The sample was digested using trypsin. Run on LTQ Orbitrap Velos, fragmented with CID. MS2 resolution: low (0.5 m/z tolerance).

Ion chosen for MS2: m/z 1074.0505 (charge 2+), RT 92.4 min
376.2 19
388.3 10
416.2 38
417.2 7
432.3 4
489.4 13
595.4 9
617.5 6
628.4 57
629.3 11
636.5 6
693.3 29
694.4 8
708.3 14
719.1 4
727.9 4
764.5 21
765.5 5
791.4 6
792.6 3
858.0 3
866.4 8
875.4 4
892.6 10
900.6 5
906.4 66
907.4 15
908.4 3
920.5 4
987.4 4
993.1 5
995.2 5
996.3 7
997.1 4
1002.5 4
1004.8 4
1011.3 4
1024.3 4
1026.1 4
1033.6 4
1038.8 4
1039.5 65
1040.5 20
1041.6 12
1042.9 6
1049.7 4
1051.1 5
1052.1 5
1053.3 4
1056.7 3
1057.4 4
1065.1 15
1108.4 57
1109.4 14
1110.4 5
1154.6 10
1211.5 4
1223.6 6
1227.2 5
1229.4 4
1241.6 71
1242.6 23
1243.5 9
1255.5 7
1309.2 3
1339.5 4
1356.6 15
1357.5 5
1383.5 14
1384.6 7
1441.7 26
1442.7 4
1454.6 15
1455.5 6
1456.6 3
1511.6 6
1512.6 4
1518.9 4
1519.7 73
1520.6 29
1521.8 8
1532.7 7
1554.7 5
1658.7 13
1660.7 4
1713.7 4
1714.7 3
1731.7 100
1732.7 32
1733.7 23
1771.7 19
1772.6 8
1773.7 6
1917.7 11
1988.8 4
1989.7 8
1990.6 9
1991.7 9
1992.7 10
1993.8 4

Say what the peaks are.
376.2 → y1 +K[+229.1629]
489.4 → y2 +I
636.5 → y3 +F
693.3 → y4 +G
764.5 → y5 +A
892.6 → y6 +Q
1039.5 → y7 +F
1154.6 → y8 +D
1241.6 → y9 +S
1356.6 → y10 +D
1519.7 → y11 +Y
1731.7 → y13 +PD
866.4 → y13++
416.2 → b1 +[+229.1629]-W
628.4 → b3 +PD
791.4 → b4 +Y
906.4 → b5 +D
1108.4 → b7 +SD
1255.5 → b8 +F
1383.5 → b9 +Q
1454.6 → b10 +A
1511.6 → b11 +G
1658.7 → b12 +F
1771.7 → b13 +I
875.4 → y6-NH3
1223.6 → y9-H2O
1339.5 → y10-NH3
1713.7 → y13-H2O
388.3 → a1
1065.1 → precursor-H2O++
417.2 → b1 isotope
629.3 → b3 isotope
694.4 → y4 isotope
765.5 → y5 isotope
792.6 → b4 isotope
907.4 → b5 isotope
1040.5 → y7 isotope
1109.4 → b7 isotope
1242.6 → y9 isotope
1357.5 → y10 isotope
1384.6 → b9 isotope
1455.5 → b10 isotope
1512.6 → b11 isotope
1520.6 → y11 isotope
1732.7 → y13 isotope
1772.6 → b13 isotope

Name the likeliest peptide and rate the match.
[+229.1629]-WPDYDSDFQAGFIK[+229.1629]
Confidence in the match: secure, 99%